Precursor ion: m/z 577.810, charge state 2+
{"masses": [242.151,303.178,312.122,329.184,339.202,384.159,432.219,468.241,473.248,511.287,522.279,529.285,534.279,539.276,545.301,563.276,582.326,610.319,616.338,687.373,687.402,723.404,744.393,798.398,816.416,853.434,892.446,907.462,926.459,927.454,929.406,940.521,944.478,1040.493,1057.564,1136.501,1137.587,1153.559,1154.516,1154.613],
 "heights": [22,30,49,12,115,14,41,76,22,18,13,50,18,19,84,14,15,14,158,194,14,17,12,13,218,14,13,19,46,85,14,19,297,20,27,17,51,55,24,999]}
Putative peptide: PIQEAALEGAR
Chance of being right: 99%
PTMs: none
Formula: C49H83N15O17
Matched intensity: 86%
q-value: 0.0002
Protein match: Transporter, hydrophobe/amphiphile efflux-1 (HAE1) family (Amuc_2030, B2UP69)
Residues: 949-959
Protein's organism: Akkermansia muciniphila
Observed mass: 1153.605 Da
Fragment assignments: 303.18: y3+, 432.22: y4+, 545.30: y5+, 616.34: y6+, 687.37: y7+, 816.42: y8+, 944.48: y9+, 1057.56: y10+, 529.29: y10++, 339.20: b3+, 468.24: b4+, 539.28: b5+, 610.32: b6+, 723.40: b7+, 798.40: y8-H2O+, 926.46: y9-H2O+, 927.45: y9-NH3+, 892.45: b9-NH3+, 511.29: a5+, 582.33: a6+, 1154.61: prec+, 242.15: internal-IQ

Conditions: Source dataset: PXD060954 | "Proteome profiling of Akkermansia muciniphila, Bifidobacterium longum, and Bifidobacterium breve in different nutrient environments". Taxonomy: Akkermansia muciniphila ATCC BAA-835. Sample conditions: strain: ATCC BAA-835; treatment: monoculture; medium: BHI base medium; material: cell pellet; time: 24 h. The protease used was trypsin. Instrument of acquisition: timsTOF Pro.